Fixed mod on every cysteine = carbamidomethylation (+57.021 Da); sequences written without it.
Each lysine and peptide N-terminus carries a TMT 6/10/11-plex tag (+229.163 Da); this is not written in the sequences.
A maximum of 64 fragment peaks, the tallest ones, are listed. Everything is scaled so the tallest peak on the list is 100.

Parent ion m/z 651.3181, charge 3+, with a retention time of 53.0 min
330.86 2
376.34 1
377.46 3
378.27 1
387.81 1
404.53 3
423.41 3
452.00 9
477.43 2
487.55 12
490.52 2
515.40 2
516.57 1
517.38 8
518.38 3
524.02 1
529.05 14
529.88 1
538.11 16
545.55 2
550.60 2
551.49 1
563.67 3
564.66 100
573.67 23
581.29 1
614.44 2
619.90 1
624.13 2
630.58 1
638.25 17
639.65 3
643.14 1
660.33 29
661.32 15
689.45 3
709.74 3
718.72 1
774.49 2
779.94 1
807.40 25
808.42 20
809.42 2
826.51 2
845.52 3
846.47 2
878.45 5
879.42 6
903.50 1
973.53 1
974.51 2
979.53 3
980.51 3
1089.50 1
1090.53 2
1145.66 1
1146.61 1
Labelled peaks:
y6: 660.33
y6++: 330.86
y7: 807.40
y8: 878.45
y9: 979.53
b3: 517.38
b4: 614.44
b6: 845.52
b7++: 452.00
b8: 973.53
b8++: 487.55
b9++: 538.11
b10: 1145.66
b10++: 573.67
b9-H2O++: 529.05
b10-H2O++: 564.66
b3 M+1: 518.38
y6 M+1: 661.32
b6 M+1: 846.47
First choice: TSVPCAGATAFPADSDR
Est. probability: 0.99
PTMs: only the fixed ones | Monoisotopic mass: 1950.9308 Da | Share of listed intensity explained: 72% | Protein: Cysteine protease ATG4B (ATG4B, Q9Y4P1) | Position in protein: 185-201 | Protein's organism: Homo sapiens | Residues whose order the peaks leave open: T1-V3, C5-A6, P12-R17

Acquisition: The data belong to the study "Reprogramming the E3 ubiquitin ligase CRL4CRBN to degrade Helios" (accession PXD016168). The sample is from Homo sapiens. Recorded for this sample: run type: fraction series; strain: Jurkat; material: cells; health: T-cell acute lymphoblastic leukemia cell line; time: 4 hours; tmt channels: vehicle (DMSO) x3, ALV1 1 µM, ALV2 1 µM; fraction: 9. Protease used: trypsin. Recorded with CID fragmentation (instrument: Orbitrap Fusion Lumos). Fragment tolerance: 0.5 m/z.